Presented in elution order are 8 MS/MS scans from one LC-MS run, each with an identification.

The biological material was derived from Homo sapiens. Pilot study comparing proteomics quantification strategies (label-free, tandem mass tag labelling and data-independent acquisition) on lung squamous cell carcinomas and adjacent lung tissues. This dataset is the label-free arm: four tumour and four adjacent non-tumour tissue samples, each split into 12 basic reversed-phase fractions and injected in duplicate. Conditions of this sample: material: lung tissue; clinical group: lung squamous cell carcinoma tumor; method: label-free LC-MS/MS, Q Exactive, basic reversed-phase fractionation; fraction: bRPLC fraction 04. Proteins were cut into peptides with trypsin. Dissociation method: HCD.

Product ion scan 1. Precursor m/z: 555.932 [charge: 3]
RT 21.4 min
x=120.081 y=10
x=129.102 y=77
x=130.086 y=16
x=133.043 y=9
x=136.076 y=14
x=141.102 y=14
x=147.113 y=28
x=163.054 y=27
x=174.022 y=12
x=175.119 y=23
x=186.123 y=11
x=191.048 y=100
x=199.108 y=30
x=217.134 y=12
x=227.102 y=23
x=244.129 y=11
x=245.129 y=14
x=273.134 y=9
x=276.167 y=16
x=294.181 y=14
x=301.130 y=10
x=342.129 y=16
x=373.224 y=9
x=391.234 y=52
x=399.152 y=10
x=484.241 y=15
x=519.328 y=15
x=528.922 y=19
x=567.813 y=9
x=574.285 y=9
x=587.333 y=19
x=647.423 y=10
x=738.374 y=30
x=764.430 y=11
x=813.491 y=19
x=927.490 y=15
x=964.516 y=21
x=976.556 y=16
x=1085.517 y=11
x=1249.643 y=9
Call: [+43.0058]-M[+15.9949]PEDGLSDDKKPFK, probability 99%
Chemical formula: C71H112N18O26S; Protein: Caldesmon (CALD1, Q05682); Species: Homo sapiens; Observed mass: 1664.774 Da
Fragment ions: 147.113 (y1 +K), 294.181 (y2 +F), 391.234 (y3 +P), 519.328 (y4 +K), 647.423 (y5 +K), 964.516 (y8 +SDD), 567.813 (y10^2 +GL), 1249.643 (y11 +D), 738.374 (y13^2 +PE), 191.048 (b1 +[+43.0058]-M[+15.9949]), 129.102 (y1-H2O), 130.086 (y1-NH3), 373.224 (y3-H2O), 163.054 (a1), 199.108 (PE-CO internal), 217.134 (PF-CO internal), 227.102 (PE internal), 244.129 (DK internal), 245.129 (PF internal), 342.129 (PED internal), 399.152 (PEDG internal), 120.081 (immonium F)

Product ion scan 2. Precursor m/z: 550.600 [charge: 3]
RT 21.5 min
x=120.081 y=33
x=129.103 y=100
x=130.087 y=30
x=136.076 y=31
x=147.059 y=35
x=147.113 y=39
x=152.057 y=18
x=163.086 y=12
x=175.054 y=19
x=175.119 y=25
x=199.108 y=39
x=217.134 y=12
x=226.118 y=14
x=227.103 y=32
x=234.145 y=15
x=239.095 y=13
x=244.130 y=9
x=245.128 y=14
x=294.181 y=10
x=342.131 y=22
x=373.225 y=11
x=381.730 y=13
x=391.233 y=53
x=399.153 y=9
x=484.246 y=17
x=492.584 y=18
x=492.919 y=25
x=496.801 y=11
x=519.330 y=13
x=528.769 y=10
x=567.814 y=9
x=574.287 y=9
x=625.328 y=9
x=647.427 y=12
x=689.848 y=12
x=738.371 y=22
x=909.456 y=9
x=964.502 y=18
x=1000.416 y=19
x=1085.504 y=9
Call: [+43.0058]-MPEDGLSDDKKPFK, probability 99%
Chemical formula: C71H112N18O25S; Protein: Caldesmon (CALD1, Q05682); Species: Homo sapiens; Observed mass: 1648.778 Da
Fragment ions: 147.113 (y1 +K), 294.181 (y2 +F), 391.233 (y3 +P), 519.330 (y4 +K), 647.427 (y5 +K), 381.730 (y6^2 +D), 964.502 (y8 +SD), 567.814 (y10^2 +GL), 625.328 (y11^2 +D), 689.848 (y12^2 +E), 738.371 (y13^2 +P), 492.584 (y13^3), 175.054 (b1 +[+43.0058]-M), 129.103 (y1-H2O), 130.087 (y1-NH3), 373.225 (y3-H2O), 147.059 (a1), 342.131 (PED internal), 399.153 (PEDG internal), 120.081 (immonium F), 492.919 (y13^3 iso1)

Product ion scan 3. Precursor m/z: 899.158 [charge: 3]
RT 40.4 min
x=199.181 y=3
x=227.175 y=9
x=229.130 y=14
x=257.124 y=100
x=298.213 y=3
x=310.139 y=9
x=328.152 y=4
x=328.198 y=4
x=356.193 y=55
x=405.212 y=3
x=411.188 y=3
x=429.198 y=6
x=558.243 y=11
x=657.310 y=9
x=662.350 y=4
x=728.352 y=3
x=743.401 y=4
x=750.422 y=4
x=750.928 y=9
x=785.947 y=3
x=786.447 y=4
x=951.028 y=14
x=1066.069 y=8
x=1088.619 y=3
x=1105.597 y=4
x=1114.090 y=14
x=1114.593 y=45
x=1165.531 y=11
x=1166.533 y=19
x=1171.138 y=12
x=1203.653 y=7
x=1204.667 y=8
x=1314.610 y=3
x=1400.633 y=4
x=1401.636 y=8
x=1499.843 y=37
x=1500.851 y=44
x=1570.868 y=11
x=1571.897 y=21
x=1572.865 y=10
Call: [+43.0058]-NVVLPTETEVAPAKDVTLLKETER, probability 90%
Chemical formula: C117H199N31O41; Protein: Microtubule-associated protein 4 (MAP4, P27816); Species: Homo sapiens; Observed mass: 2694.452 Da
Fragment ions: 405.212 (y3 +TER), 662.350 (y5 +KE), 1088.619 (y9), 1203.653 (y10 +D), 1499.843 (y13 +PAK), 750.422 (y13^2), 1570.868 (y14 +A), 785.947 (y14^2), 1114.090 (y20^2), 257.124 (b2 +[+43.0058]-NV), 356.193 (b3 +V), 1105.597 (y20-NH3^2), 229.130 (a2), 328.198 (a3), 199.181 (LL-CO internal), 227.175 (LL internal), 310.139 (PTE-H2O internal), 328.152 (PTE internal), 429.198 (PTET internal), 558.243 (PTETE internal), 657.310 (PTETEV internal), 786.447 (y14^2 iso1), 1204.667 (y10 iso1), 1500.851 (y13 iso1)

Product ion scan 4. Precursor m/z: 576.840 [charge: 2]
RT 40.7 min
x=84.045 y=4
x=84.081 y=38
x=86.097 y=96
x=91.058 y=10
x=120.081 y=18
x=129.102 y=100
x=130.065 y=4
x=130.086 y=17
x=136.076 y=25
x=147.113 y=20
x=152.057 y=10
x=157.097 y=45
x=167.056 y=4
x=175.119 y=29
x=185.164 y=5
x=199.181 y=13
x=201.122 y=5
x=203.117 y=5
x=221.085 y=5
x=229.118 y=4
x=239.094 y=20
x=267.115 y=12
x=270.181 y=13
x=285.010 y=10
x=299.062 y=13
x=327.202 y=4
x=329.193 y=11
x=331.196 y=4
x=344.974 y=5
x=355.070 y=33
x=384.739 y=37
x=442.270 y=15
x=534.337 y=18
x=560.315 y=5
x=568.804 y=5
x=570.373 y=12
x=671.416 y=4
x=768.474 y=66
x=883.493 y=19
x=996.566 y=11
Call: [+43.0058]-ILDPTKLGPR, probability 99%
Chemical formula: C51H89N15O15; Protein: Inactive tyrosine-protein kinase 7 (PTK7, Q13308); Species: Homo sapiens; Observed mass: 1151.665 Da
Fragment ions: 175.119 (y1 +R), 329.193 (y3 +GP), 442.270 (y4 +L), 570.373 (y5 +K), 671.416 (y6 +T), 768.474 (y7 +P), 384.739 (y7^2), 883.493 (y8 +D), 996.566 (y9 +L), 157.097 (b1 +[+43.0058]-I), 270.181 (b2 +L), 327.202 (y6-H2O^2), 129.102 (a1), 201.122 (LD-CO internal), 229.118 (LD internal), 84.081 (immonium K-NH3), 86.097 (immonium L/I)

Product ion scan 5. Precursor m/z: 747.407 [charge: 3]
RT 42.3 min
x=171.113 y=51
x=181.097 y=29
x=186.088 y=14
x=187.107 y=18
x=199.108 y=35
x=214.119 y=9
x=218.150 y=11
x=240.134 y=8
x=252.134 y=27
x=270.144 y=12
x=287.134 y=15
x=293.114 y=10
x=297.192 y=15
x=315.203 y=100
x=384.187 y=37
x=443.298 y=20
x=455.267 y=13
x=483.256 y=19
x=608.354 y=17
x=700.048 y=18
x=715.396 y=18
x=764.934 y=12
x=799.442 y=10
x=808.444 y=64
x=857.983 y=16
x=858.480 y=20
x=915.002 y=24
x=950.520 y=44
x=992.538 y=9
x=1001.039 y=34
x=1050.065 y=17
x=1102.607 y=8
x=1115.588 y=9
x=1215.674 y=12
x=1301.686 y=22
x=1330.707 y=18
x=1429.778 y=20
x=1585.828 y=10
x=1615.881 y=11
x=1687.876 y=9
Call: [+43.0058]-VPTANVSVVDLTC[+57.0215]RLEKPAK, probability 99%
Chemical formula: C96H166N28O31S; Protein: Glyceraldehyde-3-phosphate dehydrogenase (GAPDH, P04406); Species: Homo sapiens; Observed mass: 2239.199 Da
Fragment ions: 218.150 (y2 +AK), 315.203 (y3 +P), 443.298 (y4 +K), 1102.607 (y9), 1215.674 (y10 +L), 608.354 (y10^2), 1330.707 (y11 +D), 1429.778 (y12 +V), 715.396 (y12^2), 764.934 (y13^2 +V), 1615.881 (y14 +S), 808.444 (y14^2), 857.983 (y15^2 +V), 915.002 (y16^2 +N), 950.520 (y17^2 +A), 1001.039 (y18^2 +T), 700.048 (y19^3 +P), 240.134 (b2 +[+43.0058]-VP), 297.192 (y3-H2O), 799.442 (y14-H2O^2), 992.538 (y18-NH3^2), 171.113 (PT-CO internal), 181.097 (PT-H2O internal), 186.088 (AN internal), 187.107 (VS internal), 199.108 (PT internal), 214.119 (NV internal), 252.134 (PTA-H2O internal), 270.144 (PTA internal), 287.134 (TAN internal), 384.187 (PTAN internal), 483.256 (PTANV internal), 858.480 (y15^2 iso1)

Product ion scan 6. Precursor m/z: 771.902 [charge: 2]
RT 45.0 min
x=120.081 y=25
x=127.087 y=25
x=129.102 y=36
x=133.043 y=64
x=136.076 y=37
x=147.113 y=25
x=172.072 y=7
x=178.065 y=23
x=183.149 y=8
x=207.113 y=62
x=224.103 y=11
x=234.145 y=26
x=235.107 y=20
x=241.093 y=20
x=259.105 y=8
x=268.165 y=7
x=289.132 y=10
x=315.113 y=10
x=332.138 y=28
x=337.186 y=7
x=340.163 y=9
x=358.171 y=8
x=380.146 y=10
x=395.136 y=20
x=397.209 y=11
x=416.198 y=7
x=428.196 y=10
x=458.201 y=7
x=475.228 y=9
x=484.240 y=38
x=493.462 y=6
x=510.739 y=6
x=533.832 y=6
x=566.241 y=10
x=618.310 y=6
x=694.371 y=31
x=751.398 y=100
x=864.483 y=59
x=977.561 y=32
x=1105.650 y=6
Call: [+43.0058]-SFC[+57.0215]KILGPLSYSK, probability 90%; or SFC[+57.0215]K[+43.0058]ILGPLSYSK, probability 10%
Chemical formula: C70H111N17O20S; Protein: Lumican (LUM, P51884); Species: Homo sapiens; Observed mass: 1541.789 Da
Fragment ions (first sequence): 147.113 (y1 +K), 234.145 (y2 +S), 397.209 (y3 +Y), 484.240 (y4 +S), 694.371 (y6 +PL), 751.398 (y7 +G), 864.483 (y8 +L), 977.561 (y9 +I), 1105.650 (y10 +K), 566.241 (b4), 129.102 (y1-H2O), 268.165 (LGP internal), 289.132 (C[+57.0215]K internal), 120.081 (immonium F), 133.043 (immonium C(cam)), 136.076 (immonium Y)

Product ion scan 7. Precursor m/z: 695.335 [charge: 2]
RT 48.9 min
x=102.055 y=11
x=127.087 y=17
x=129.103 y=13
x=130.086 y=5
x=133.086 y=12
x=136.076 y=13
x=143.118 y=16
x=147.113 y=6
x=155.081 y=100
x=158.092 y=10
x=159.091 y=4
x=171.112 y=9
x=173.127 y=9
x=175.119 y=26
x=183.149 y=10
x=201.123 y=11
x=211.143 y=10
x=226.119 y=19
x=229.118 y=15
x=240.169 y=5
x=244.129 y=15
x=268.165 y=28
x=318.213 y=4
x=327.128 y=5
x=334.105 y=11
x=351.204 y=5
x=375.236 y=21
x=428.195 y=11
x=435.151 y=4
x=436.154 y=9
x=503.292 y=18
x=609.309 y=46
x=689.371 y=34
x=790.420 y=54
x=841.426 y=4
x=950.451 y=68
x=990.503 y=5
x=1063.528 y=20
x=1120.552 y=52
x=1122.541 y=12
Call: [+43.0058]-EPGLC[+57.0215]TWQSLR, probability 99%
Chemical formula: C59H92N18O19S; Protein: Metalloproteinase inhibitor 1 (TIMP1, P01033); Species: Homo sapiens; Observed mass: 1388.655 Da
Fragment ions: 175.119 (y1 +R), 375.236 (y3 +SL), 503.292 (y4 +Q), 689.371 (y5 +W), 790.420 (y6 +T), 950.451 (y7 +C[+57.0215]), 1063.528 (y8 +L), 1120.552 (y9 +G), 609.309 (y10^2 +P), 327.128 (b3 +[+43.0058]-EPG), 158.092 (y1-NH3), 127.087 (PG-CO internal), 143.118 (GL-CO internal), 155.081 (PG internal), 171.112 (GL internal), 173.127 (SL-CO internal), 201.123 (SL internal), 268.165 (PGL internal), 428.195 (PGLC[+57.0215] internal), 102.055 (immonium E), 159.091 (immonium W)

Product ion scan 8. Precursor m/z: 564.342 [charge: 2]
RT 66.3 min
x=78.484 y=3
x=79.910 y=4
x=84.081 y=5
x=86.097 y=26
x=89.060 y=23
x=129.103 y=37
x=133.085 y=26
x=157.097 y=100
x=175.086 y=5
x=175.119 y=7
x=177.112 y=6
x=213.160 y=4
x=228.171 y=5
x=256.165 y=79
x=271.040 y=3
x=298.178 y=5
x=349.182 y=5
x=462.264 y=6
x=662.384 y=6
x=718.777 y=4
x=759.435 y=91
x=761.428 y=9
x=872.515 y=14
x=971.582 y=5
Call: [+43.0058]-LVLPSLISSR, probability 99%
Chemical formula: C50H90N14O15; Protein: Methanethiol oxidase (SELENBP1, Q13228); Species: Homo sapiens; Observed mass: 1126.669 Da
Fragment ions: 175.119 (y1 +R), 349.182 (y3 +SS), 462.264 (y4 +I), 662.384 (y6 +SL), 759.435 (y7 +P), 872.515 (y8 +L), 971.582 (y9 +V), 157.097 (b1 +[+43.0058]-L), 256.165 (b2 +V), 129.103 (a1), 228.171 (a2), 213.160 (VL internal), 298.178 (LPS internal), 86.097 (immonium L/I)